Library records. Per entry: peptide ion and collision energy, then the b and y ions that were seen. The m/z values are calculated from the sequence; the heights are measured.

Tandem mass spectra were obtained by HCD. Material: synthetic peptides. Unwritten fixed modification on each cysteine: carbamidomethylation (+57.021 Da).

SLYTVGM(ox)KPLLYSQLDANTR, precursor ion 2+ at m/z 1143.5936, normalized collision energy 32
201.12, 7 [b2]
364.19, 10 [b3]
390.21, 10 [y3]
461.25, 28 [y4]
465.23, 11 [b4]
576.27, 7 [y5]
621.32, 9 [b6]
759.92, 9 [y13^2]
904.45, 22 [y8]
1043.54, 8 [y18^2]
1067.51, 24 [y9]
1180.60, 10 [y10]
1390.73, 100 [y12]
1518.83, 15 [y13]

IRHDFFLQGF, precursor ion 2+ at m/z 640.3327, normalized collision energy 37
166.09, 63 [y1]
223.11, 21 [y2]
270.19, 11 [b2]
335.18, 34 [b5^2]
351.17, 4 [y3]
407.25, 5 [b3]
408.71, 19 [b6^2]
465.25, 5 [b7^2]
522.28, 82 [b4]
669.35, 84 [b5]
816.42, 100 [b6]
929.50, 42 [b7]
1057.56, 10 [b8]
1114.58, 3 [b9]

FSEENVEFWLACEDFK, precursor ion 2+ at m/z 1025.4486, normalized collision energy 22
147.11, 18 [y1]
294.18, 24 [y2]
364.15, 13 [b3]
493.19, 15 [b4]
538.25, 18 [y4]
607.24, 22 [b5]
698.28, 61 [y5]
706.30, 60 [b6]
769.32, 95 [y6]
835.35, 22 [b7]
882.40, 76 [y7]
1068.48, 79 [y8]
1168.49, 18 [b9]
1215.55, 69 [y9]
1344.59, 100 [y10]
1352.62, 17 [b11]
1443.66, 17 [y11]
1557.70, 28 [y12]

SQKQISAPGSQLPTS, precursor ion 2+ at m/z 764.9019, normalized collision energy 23
207.10, 3 [y2]
216.10, 5 [b2]
304.15, 100 [y3]
344.19, 2 [b3]
417.23, 12 [y4]
472.25, 6 [b4]
492.76, 1 [b10^2]
545.29, 1 [y5]
556.79, 5 [b11^2]
585.34, 18 [b5]
613.33, 10 [b12^2]
632.33, 1 [y6]
657.36, 1 [y13^2]
661.86, 2 [b13^2]
672.37, 9 [b6]
689.35, 1 [y7]
712.38, 3 [b14^2]
721.39, 1 [y14^2]
743.40, 45 [b7]
786.40, 72 [y8]
840.46, 2 [b8]
857.44, 11 [y9]
897.48, 2 [b9]
944.47, 8 [y10]
984.51, 2 [b10]
1057.55, 2 [y11]
1112.57, 7 [b11]
1185.61, 1 [y12]
1225.65, 49 [b12]
1313.71, 2 [y13]